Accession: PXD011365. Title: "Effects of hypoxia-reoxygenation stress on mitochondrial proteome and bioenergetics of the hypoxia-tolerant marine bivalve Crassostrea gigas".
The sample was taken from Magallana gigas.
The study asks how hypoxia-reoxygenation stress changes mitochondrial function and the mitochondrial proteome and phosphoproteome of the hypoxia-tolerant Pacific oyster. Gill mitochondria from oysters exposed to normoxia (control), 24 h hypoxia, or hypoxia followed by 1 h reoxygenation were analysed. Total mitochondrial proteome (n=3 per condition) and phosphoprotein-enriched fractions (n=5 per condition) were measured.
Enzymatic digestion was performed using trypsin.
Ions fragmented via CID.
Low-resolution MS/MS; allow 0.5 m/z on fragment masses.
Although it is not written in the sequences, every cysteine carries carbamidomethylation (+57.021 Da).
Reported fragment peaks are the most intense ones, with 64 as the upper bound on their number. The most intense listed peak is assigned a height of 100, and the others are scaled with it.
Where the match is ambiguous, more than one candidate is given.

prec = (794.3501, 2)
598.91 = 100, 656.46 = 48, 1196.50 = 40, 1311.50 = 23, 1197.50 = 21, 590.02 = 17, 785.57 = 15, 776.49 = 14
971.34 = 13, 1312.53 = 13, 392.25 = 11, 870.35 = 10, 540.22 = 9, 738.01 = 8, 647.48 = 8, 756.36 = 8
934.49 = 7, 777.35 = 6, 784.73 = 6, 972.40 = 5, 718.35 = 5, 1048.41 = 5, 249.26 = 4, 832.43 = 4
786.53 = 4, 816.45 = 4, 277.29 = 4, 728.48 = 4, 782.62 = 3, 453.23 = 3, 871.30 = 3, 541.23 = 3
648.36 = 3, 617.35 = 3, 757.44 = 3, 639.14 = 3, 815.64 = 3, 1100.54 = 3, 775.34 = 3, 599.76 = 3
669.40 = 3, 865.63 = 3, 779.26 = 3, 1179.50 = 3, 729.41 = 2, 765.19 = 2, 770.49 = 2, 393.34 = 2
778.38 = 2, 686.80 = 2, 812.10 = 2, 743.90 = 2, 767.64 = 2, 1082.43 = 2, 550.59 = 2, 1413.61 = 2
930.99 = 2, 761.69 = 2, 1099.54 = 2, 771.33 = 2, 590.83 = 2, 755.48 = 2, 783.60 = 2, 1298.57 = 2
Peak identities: 453.23 y3, 540.22 y4, 669.40 y5, 756.36 y6, 870.35 y7, 971.34 y8, 1196.50 y10, 598.91 y10++, 1311.50 y11, 656.46 y11++, 738.01 y12++, 277.29 b2, 392.25 b3, 617.35 b5, 718.35 b6, 832.43 b7, 1048.41 b9, 1298.57 b11, 1413.61 b12, 1082.43 y9-NH3, 1179.50 y10-NH3, 590.02 y10-H2O++, 647.48 y11-H2O++, 249.26 a2, 785.57 precursor-H2O++, 393.34 b3 M+1, 541.23 y4 M+1, 757.44 y6 M+1, 871.30 y7 M+1, 972.40 y8 M+1, 1197.50 y10 M+1, 1312.53 y11 M+1
Candidate sequences:
1. IYDPQTNSESYDR | confident, 99%
Chemical formula: C67H98N18O27
Calculated monoisotopic mass: 1586.6849 Da
Mass error: +0.5 ppm
Intensity explained: 80%
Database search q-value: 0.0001
Measured neutral mass: 1586.686 Da
Residues the ladder does not order: P4-Q5